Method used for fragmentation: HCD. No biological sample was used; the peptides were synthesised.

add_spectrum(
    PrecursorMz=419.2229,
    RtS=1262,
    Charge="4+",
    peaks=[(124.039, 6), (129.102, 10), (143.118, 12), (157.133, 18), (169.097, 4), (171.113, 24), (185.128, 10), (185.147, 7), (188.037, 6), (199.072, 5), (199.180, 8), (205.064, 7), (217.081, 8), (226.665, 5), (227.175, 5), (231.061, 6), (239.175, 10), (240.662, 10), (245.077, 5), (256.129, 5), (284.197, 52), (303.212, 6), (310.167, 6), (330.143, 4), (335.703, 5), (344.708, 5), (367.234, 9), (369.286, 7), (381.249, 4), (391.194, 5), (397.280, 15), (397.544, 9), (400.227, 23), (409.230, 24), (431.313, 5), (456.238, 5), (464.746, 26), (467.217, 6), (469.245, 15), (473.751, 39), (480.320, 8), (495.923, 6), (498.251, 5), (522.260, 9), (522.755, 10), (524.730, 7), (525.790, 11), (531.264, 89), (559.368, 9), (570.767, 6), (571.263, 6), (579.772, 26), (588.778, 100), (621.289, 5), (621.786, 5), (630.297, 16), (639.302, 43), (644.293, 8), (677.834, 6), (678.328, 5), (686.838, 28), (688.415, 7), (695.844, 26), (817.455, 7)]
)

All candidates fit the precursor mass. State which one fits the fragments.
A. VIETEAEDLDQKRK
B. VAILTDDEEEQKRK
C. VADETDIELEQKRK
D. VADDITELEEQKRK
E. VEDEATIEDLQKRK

VAILTDDEEEQKRK, candidate B. Compare the matched b and y ions: 3 for A, 15 for B, 6 for C, 8 for D and 3 for E.

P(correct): 99%
Fragment matches: y1-H2O = 129.102; a2 = 143.118; internal AI-CO = 157.133; b2 = 171.113; internal AI = 185.128; internal TD-H2O = 199.072; internal IL-CO = 199.180; internal TD = 217.081; internal IL = 227.175; internal DD = 231.061; internal DE = 245.077; b3 = 284.197; y2 = 303.212; y5-H2O²⁺ = 335.703; y5²⁺ = 344.708; a4 = 369.286; b4 = 397.280; y6-H2O²⁺ = 400.227; y6²⁺ = 409.230; y3 = 431.313; y7-H2O²⁺ = 464.746; y7²⁺ = 473.751; b5-H2O = 480.320; y8-H2O²⁺ = 522.260; y8-NH3²⁺ = 522.755; y8²⁺ = 531.264; y4 = 559.368; y9-H2O²⁺ = 579.772; y9²⁺ = 588.778; y10-H2O²⁺ = 630.297; y10²⁺ = 639.302; y11-H2O²⁺ = 686.838; y5 = 688.415; y11²⁺ = 695.844; y6 = 817.455